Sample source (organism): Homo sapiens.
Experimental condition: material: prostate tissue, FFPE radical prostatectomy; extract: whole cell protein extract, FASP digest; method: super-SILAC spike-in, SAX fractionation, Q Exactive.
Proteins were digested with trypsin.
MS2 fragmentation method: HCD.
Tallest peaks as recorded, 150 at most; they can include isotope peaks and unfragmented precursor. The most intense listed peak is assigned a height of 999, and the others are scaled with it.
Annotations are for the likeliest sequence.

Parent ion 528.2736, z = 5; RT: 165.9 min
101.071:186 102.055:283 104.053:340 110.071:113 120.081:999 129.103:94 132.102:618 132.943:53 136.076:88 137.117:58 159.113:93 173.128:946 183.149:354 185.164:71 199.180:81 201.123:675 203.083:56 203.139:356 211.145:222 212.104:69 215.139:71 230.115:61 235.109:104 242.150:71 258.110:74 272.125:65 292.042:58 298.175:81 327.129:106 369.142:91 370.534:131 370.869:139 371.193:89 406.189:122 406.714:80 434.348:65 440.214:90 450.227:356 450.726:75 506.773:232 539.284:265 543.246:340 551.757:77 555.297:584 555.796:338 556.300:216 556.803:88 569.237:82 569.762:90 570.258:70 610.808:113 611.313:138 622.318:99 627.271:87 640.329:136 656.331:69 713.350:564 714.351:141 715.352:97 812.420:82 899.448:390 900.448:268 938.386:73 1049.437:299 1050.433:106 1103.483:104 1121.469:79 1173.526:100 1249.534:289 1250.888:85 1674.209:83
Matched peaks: 120.081 immonium F; 173.128 internal VT-28; 201.123 internal VT; 555.297 y10^2; 713.350 y6; 899.448 y8; 450.227 y8^2; 183.149 a2; 543.246 y4; 555.796 y10^2 iso1; 102.055 immonium E; 900.448 y8 iso1; 539.284 b5; 506.773 y9^2; 211.145 b2; 556.300 y10^2 iso2; 714.351 y6 iso1; 370.869 y10^3 iso1; 611.313 y11-17^2; 640.329 b6; 370.534 y10^3; 406.189 y3; 110.071 immonium H; 610.808 y11-18^2; 327.129 internal PDN; 1173.526 b11; 622.318 b6-18; 715.352 y6 iso2; 440.214 b4; 371.193 internal EGAL; 556.803 y10^2 iso3; 812.420 y7; 298.175 a3; 406.714 y7^2; 450.726 y8^2 iso1; 258.110 internal EGA; 242.150 internal GAL; 656.331 y5; 272.125 y4^2
Matches:
  LPDNVTFEEGALIEPLSVGIHAC[+57.0215]R, 99%
Mods: carbamidomethylation on C23
Elemental formula: C116H185N31O37S
Calculated monoisotopic mass: 2636.3268 Da
Mass error: +1.8 ppm
From protein: Sorbitol dehydrogenase (SORD, Q00796)
Position in protein: 143-166
Taxon: Homo sapiens
Order not fixed by the main ion series: L1-P2, D3-N4, F7-A11, L12-E14, A22-R24